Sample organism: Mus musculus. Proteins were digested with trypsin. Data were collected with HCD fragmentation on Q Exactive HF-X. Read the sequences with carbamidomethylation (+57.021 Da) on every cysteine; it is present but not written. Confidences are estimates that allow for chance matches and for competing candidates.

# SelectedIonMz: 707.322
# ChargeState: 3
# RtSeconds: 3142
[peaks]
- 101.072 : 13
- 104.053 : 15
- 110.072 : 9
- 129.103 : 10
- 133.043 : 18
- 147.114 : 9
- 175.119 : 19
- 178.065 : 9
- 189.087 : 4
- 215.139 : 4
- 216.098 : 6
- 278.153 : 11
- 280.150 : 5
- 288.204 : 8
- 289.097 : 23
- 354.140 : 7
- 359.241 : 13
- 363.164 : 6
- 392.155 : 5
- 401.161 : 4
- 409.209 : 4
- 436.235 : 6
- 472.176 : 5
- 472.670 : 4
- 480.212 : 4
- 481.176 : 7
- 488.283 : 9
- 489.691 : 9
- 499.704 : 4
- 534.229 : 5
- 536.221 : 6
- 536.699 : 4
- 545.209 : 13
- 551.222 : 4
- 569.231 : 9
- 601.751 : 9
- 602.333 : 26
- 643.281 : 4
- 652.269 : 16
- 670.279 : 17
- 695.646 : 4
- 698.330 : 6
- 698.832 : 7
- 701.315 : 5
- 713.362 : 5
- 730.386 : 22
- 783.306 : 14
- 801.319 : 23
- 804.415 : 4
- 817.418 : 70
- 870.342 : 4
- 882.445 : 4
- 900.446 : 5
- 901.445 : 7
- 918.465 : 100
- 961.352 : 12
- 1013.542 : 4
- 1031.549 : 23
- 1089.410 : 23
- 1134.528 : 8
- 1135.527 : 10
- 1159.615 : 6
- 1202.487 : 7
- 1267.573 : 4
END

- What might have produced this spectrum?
  1. SEHSQTMCQLTSQNEALR, 0.99

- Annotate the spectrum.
  175.119 y1; 288.204 y2; 359.241 y3; 488.283 y4; 730.386 y6; 817.418 y7; 409.209 y7^2; 918.465 y8; 1031.549 y9; 1159.615 y10; 354.140 b3; 569.231 b5; 670.279 b6; 801.319 b7; 401.161 b7^2; 961.352 b8; 481.176 b8^2; 1089.410 b9; 545.209 b9^2; 1202.487 b10; 601.751 b10^2; 652.269 b11^2; 713.362 y6-17; 900.446 y8-18; 901.445 y8-17; 1013.542 y9-18; 551.222 b5-18; 783.306 b7-18; 392.155 b7-18^2; 472.176 b8-18^2; 472.670 b8-17^2; 536.699 b9-17^2; 189.087 a2; 701.315 parent-18^3; 215.139 int LT; 216.098 int SQ; 289.097 int CQ; 101.072 imm Q; 104.053 imm M; 110.072 imm H; 133.043 imm C(cam)

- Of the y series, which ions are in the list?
  y1, y2, y3, y4, y6, y7, y8, y9 and y10.

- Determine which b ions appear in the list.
  b3, b5, b6, b7, b8, b9, b10 and b11.

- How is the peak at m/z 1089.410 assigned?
  The annotation at m/z 1089.410 is b9, which stands for the first 9 residues (SEHSQTMCQ), charge 1+.